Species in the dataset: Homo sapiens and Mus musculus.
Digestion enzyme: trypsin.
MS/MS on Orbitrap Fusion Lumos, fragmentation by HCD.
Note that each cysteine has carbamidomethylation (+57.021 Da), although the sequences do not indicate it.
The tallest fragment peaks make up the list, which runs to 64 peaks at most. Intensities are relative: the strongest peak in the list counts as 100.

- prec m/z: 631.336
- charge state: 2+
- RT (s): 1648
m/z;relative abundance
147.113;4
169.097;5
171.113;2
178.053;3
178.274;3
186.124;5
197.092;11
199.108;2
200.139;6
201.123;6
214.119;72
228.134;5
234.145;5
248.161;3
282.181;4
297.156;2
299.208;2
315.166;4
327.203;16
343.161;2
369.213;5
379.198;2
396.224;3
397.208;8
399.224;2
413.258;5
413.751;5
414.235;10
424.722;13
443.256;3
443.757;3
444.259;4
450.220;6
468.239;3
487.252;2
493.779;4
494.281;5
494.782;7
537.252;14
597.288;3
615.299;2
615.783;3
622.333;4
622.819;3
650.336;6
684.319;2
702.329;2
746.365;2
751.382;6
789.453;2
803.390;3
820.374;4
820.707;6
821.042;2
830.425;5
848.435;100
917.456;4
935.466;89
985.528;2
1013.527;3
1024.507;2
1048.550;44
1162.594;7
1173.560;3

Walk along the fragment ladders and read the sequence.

The precursor is at m/z 631.336, its charge is 2+, and its neutral mass is 1260.657 Da.

y series from the C-terminal end, starting value H2O + H+ (19.018):
y1 147.113: +128.095 = K
y2 234.145: +87.032 = S
y4 450.220: +216.075 = a gap consistent with D + T, or E + S
y5 537.252: +87.032 = S
y6 650.336: +113.084 = L/I
y7 751.382: +101.046 = T
y8 848.435: +97.053 = P
y9 935.466: +87.031 = S
y10 1048.550: +113.084 = L/I
y11 1162.594: +114.044 = N
MH+ minus the last y ion: 99.07 = V

In the b series, reading runs from the N-terminus and begins at a proton (1.007):
b2 214.119: +213.112 = a gap consistent with G + R, or N + V
b3 327.203: +113.084 = L/I
b4 414.235: +87.032 = S

The steps fix VNLSPTLS[216.075 Da]SK, where a mass stands for residues that they leave open. Leu and Ile weigh the same, so both are written L.

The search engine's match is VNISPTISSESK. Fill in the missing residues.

Gap 216.075 -> SE (216.075)
The whole peptide comes to 1260.656 Da, against 1260.657 measured.

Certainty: 0.99
Matched peaks: y1 at 147.113; y2 at 234.145; y4 at 450.220; y5 at 537.252; y6 at 650.336; y7 at 751.382; y8 at 848.435; y8^2 at 424.722; y9 at 935.466; y9^2 at 468.239; y10 at 1048.550; y11 at 1162.594; b2 at 214.119; b3 at 327.203; b4 at 414.235; y8-H2O at 830.425; y9-H2O at 917.456; b2-NH3 at 197.092; b4-H2O at 396.224; b4-NH3 at 397.208; a2 at 186.124; a3 at 299.208; p-H2O^2 at 622.333; p-NH3^2 at 622.819; int PT-CO at 171.113; int PT at 199.108; int NI-CO at 200.139; int IS at 201.123; int NI at 228.134; int NIS-H2O at 297.156; int NIS at 315.166; int ISPT at 399.224; int PTISSE at 615.299